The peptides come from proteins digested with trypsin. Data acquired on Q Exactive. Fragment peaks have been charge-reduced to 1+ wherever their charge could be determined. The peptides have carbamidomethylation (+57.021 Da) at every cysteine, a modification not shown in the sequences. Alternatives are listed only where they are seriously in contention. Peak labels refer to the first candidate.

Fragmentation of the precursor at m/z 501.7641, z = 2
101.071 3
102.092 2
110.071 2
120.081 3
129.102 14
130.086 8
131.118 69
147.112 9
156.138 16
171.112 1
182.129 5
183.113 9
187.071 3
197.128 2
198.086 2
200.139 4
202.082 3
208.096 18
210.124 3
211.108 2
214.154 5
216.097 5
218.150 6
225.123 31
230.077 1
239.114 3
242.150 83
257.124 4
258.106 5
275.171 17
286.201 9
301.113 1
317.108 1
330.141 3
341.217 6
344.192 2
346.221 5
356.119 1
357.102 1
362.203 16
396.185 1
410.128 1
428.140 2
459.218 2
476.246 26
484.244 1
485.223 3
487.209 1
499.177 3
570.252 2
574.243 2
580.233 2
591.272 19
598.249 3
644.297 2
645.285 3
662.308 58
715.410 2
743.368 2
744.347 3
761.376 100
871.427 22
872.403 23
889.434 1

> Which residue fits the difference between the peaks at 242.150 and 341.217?
The residue mass of valine (V) is 99.068, which matches the gap of 99.067.

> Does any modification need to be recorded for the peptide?
None to report.

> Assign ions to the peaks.
147.11 y1 +K; 218.15 y2 +A; 275.17 y3 +G; 362.20 y4 +S; 476.25 y5 +N; 591.27 y6 +D; 662.31 y7 +A; 761.38 y8 +V; 889.43 y9 +Q; 242.15 b2 +LQ; 341.22 b3 +V; 129.10 y1-18; 130.09 y1-17; 200.14 y2-18; 344.19 y4-18; 459.22 y5-17; 574.24 y6-17; 644.30 y7-18; 645.29 y7-17; 743.37 y8-18; 744.35 y8-17; 871.43 y9-18; 872.40 y9-17; 225.12 b2-17; 214.15 a2; 171.11 VA internal; 187.07 AD internal; 198.09 SGA-18 internal; 202.08 NS internal; 216.10 SGA internal; 230.08 DN internal; 301.11 ADN internal; 317.11 DNS internal; 330.14 NSGA internal; 101.07 imm Q

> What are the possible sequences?
LQVADNSGAK, 99%